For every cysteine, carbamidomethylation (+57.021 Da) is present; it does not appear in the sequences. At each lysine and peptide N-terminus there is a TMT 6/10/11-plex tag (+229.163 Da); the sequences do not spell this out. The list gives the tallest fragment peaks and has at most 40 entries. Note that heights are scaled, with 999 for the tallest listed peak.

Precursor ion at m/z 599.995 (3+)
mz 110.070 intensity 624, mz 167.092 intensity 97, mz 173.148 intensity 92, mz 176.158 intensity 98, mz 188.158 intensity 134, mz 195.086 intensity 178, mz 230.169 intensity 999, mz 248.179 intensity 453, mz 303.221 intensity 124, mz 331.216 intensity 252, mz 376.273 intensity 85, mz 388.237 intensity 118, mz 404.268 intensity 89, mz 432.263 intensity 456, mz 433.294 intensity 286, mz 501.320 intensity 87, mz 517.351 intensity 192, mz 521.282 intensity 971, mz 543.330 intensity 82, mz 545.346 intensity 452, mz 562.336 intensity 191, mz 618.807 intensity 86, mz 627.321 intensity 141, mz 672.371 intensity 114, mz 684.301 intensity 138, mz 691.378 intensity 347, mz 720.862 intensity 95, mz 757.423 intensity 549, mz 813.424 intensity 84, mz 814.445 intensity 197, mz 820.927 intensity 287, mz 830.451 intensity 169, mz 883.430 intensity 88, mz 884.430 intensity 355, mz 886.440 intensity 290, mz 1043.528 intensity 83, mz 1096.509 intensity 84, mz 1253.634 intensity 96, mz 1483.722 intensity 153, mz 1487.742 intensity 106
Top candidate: TTLPDGHREEGK
Confidence: 0.99
Modified residues: only the fixed ones
Elemental formula: C71[13C]8H130N20[15N]2O25
Calculated monoisotopic mass: 1796.9787 Da
Backbone bonds with an ion: 9 of 11
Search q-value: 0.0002
Order taken from the database: P4-D5, H7-R8
Fragment matches:
mz 110.070 intensity 624 <H immonium>, mz 167.092 intensity 97 <int. GH-CO>, mz 173.148 intensity 92 <none>, mz 176.158 intensity 98 <none>, mz 188.158 intensity 134 <none>, mz 195.086 intensity 178 <int. GH>, mz 230.169 intensity 999 <intact tag>, mz 248.179 intensity 453 <none>, mz 303.221 intensity 124 <a1>, mz 331.216 intensity 252 <b1>, mz 376.273 intensity 85 <y1>, mz 388.237 intensity 118 <none>, mz 404.268 intensity 89 <a2>, mz 432.263 intensity 456 <b2>, mz 433.294 intensity 286 <y2>, mz 501.320 intensity 87 <none>, mz 517.351 intensity 192 <a3>, mz 521.282 intensity 971 <y7++>, mz 543.330 intensity 82 <none>, mz 545.346 intensity 452 <b3>, mz 562.336 intensity 191 <y3>, mz 618.807 intensity 86 <y9-NH3++>, mz 627.321 intensity 141 <y9++>, mz 672.371 intensity 114 <none>, mz 684.301 intensity 138 <none>, mz 691.378 intensity 347 <y4>, mz 720.862 intensity 95 <none>, mz 757.423 intensity 549 <b5>, mz 813.424 intensity 84 <none>, mz 814.445 intensity 197 <b6>, mz 820.927 intensity 287 <none>, mz 830.451 intensity 169 <y5-NH3>, mz 883.430 intensity 88 <none>, mz 884.430 intensity 355 <none>, mz 886.440 intensity 290 <none>, mz 1043.528 intensity 83 <none>, mz 1096.509 intensity 84 <none>, mz 1253.634 intensity 96 <y9>, mz 1483.722 intensity 153 <none>, mz 1487.742 intensity 106 <none>

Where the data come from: The proteins underwent trypsin digestion. The fragments were produced by HCD.